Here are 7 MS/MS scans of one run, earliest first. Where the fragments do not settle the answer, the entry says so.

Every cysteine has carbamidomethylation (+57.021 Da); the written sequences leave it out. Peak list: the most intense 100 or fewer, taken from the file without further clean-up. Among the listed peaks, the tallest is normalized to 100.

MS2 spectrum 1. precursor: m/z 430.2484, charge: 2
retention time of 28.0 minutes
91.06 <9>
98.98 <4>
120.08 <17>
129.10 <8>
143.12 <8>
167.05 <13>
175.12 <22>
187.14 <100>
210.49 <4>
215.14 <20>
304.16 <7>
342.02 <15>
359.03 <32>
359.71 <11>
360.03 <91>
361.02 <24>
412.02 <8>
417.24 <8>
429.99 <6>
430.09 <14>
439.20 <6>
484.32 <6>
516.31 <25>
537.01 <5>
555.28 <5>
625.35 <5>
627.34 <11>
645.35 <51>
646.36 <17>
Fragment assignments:
175.12 y1
304.16 y2
417.24 y3
516.31 y4
645.35 y5
215.14 b2
627.34 y5-H2O
187.14 a2
646.36 y5 iso1
Potential peptides:
* TLEVLER (confidence 99%)
Mods: none; Elemental formula: C37H66N10O13; Mass error: +1.4 ppm; Bonds covered: 5 of 6; Protein: ATPases involved in chromosome partitioning (MSMEI_0949, I7G4I1); Protein's organism: Mycolicibacterium smegmatis; Measured neutral mass: 858.482 Da; Stretches of unproven order: T1-L2

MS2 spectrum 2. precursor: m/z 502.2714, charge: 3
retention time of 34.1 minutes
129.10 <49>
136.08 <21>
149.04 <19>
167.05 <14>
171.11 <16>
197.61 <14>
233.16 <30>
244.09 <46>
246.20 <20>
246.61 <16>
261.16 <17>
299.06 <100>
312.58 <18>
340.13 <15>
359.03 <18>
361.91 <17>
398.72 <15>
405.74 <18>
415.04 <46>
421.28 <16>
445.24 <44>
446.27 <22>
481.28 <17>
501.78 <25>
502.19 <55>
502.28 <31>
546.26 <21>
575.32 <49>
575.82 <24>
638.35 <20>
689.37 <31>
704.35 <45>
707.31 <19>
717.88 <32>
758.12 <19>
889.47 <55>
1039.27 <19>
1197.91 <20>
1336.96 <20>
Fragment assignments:
261.16 y2
638.35 y5
171.11 b2
129.10 y1-H2O
136.08 Y immonium
Potential peptides:
* AVIGTPEAQYITNK (confidence 60%)
* something unlisted (confidence 40%)
Measured neutral mass: 1503.792 Da
Apparently also in the isolation window: AGDLFIGKEEASLR [z=3] - b3 244.09, y4 446.27, y5 575.32, y6 704.35

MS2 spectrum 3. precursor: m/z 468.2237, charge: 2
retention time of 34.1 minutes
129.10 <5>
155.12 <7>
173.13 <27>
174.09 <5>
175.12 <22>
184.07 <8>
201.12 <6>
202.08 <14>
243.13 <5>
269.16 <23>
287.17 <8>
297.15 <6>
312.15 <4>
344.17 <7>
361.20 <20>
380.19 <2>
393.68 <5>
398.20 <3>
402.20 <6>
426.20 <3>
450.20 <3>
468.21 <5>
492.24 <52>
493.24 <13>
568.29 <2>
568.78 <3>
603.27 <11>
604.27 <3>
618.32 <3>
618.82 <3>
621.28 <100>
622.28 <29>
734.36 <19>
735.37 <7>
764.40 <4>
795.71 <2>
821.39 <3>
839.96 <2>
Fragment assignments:
175.12 y1
361.20 y2
492.24 y3
621.28 y4
734.36 y5
821.39 y6
202.08 b3
344.17 y2-NH3
603.27 y4-H2O
402.20 y6-H2O 2+
184.07 b3-H2O
297.15 b4-H2O
426.20 b5-H2O
174.09 a3
173.13 SL-CO internal
201.12 SL internal
243.13 LE internal
493.24 y3 iso1
604.27 y4-H2O iso1
622.28 y4 iso1
735.37 y5 iso1
Potential peptides:
* GGSLEMWR (confidence 99%)
Mods: none; Elemental formula: C40H62N12O12S; Mass error: -0.3 ppm; Bonds covered: 6 of 7; Measured neutral mass: 934.433 Da; Stretches of unproven order: none

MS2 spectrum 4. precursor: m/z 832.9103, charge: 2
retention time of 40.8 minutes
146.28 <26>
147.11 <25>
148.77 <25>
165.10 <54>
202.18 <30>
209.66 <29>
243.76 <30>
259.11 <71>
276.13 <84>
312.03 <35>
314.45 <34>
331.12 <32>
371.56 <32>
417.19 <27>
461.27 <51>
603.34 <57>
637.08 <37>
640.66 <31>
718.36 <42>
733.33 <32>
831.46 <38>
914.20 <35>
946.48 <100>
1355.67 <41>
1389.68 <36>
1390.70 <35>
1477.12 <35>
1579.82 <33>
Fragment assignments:
147.11 y1
461.27 y4
603.34 y6
718.36 y7
946.48 y9
1389.68 y13
276.13 b2
259.11 b2-NH3
331.12 SEN internal
Potential peptides:
* FQSENLDIDAANSLK (confidence 90%)
Mods: none; Elemental formula: C71H113N19O27; Mass error: +0.4 ppm; Bonds covered: 6 of 14; Protein: Short-chain dehydrogenase/reductase SDR (ephD, I7G4S9); Protein's organism: Mycolicibacterium smegmatis; Measured neutral mass: 1663.806 Da; Stretches of unproven order: F1-Q2, S3-L6, D7-I8, N12-L14

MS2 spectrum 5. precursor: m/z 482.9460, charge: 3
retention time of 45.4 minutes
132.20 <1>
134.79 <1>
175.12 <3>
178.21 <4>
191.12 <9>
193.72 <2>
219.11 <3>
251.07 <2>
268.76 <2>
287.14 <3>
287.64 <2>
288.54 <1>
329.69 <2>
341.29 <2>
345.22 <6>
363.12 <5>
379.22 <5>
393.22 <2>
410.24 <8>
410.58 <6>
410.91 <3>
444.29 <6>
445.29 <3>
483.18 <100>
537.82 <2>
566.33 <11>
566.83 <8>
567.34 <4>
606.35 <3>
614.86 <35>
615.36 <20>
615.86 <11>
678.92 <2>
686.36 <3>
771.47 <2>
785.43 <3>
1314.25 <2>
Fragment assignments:
175.12 y1
345.22 y3
444.29 y4
771.47 y7
537.82 y9 2+
566.33 y10 2+
614.86 y11 2+
410.24 y11 3+
219.11 b2
606.35 y11-NH3 2+
191.12 a2
686.36 PGFRDL internal
410.58 y11 3+ iso1
410.91 y11 3+ iso2
445.29 y4 iso1
566.83 y10 2+ iso1
567.34 y10 2+ iso2
615.36 y11 2+ iso1
615.86 y11 2+ iso2
Potential peptides:
* FAPGFRDLVVAVR (confidence 99%)
Mods: none; Elemental formula: C68H107N19O16; Mass error: +1.3 ppm; Bonds covered: 7 of 12; Protein: P49 protein (MSMEG_2377, A0QUY1); Protein's organism: Mycolicibacterium smegmatis; Measured neutral mass: 1445.816 Da; Stretches of unproven order: F1-A2, F5-R6, D7-V9, A11-V12

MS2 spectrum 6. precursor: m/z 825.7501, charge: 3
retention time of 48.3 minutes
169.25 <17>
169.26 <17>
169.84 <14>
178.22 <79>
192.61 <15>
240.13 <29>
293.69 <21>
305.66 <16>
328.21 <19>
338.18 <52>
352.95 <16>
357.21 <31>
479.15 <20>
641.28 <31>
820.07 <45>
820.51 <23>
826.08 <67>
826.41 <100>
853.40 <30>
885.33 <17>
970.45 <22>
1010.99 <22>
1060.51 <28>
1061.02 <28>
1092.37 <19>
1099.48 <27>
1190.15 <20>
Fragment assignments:
338.18 y2
641.28 y5
970.45 y8
1099.48 y9
853.40 y15 2+
357.21 b3
240.13 b2-H2O
820.07 precursor-NH3 3+
Potential peptides:
* EKVVNTVLADLGHETLDTSDYR (confidence 90%)
Mods: none; Elemental formula: C106H171N29O39; Mass error: -0.2 ppm; Bonds covered: 6 of 21; Protein: S-adenosylmethionine synthase (metK, A0QWT3); Protein's organism: Mycolicibacterium smegmatis; Measured neutral mass: 2474.228 Da; Stretches of unproven order: E1-V3, V4-V7, L8-H13, T15-D17, T18-D20, Y21-R22

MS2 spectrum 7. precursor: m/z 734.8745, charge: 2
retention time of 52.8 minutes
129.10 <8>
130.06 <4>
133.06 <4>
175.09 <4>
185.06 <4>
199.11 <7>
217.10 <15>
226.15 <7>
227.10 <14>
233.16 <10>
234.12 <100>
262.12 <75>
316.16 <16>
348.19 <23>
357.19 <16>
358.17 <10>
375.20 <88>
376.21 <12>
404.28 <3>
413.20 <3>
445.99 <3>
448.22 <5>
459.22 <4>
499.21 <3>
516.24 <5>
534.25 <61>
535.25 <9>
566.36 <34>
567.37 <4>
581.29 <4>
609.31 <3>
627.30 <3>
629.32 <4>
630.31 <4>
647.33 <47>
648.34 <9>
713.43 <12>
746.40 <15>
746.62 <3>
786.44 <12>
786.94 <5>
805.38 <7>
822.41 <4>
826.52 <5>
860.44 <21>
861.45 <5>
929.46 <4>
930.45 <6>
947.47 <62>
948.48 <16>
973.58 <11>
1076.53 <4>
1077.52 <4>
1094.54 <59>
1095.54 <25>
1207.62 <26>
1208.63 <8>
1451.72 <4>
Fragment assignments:
348.19 y3
534.25 y5
647.33 y6
746.40 y7
860.44 y8
947.47 y9
1094.54 y10
1207.62 y11
262.12 b2
375.20 b3
609.31 b5
822.41 b7
129.10 y1-H2O
459.22 y4-H2O
516.24 y5-H2O
629.32 y6-H2O
630.31 y6-NH3
929.46 y9-H2O
930.45 y9-NH3
1076.53 y10-H2O
1077.52 y10-NH3
357.19 b3-H2O
358.17 b3-NH3
805.38 b7-NH3
234.12 a2
448.22 FSNV internal
376.21 b3 iso1
535.25 y5 iso1
648.34 y6 iso1
861.45 y8 iso1
948.48 y9 iso1
1095.54 y10 iso1
1208.63 y11 iso1
Potential peptides:
* NFLFSNVIGENSK (confidence 99%)
Mods: none; Elemental formula: C66H101N17O21; Mass error: -0.9 ppm; Bonds covered: 8 of 12; Protein: UPF0182 protein MSMEG_1959/MSMEI_1915 (MSMEG_1959, A0QTT7); Protein's organism: Mycolicibacterium smegmatis; Measured neutral mass: 1467.734 Da; Stretches of unproven order: N1-F2, G9-E10, N11-K13

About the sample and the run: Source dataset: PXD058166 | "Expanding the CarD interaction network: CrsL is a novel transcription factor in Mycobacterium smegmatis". The biological source of the sample is Mycolicibacterium smegmatis. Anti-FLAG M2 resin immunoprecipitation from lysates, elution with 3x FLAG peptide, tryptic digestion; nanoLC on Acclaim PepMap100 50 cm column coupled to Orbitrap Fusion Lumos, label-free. Digestion of the proteins employed trypsin. Fragmentation by HCD; spectra measured on Orbitrap Fusion Lumos.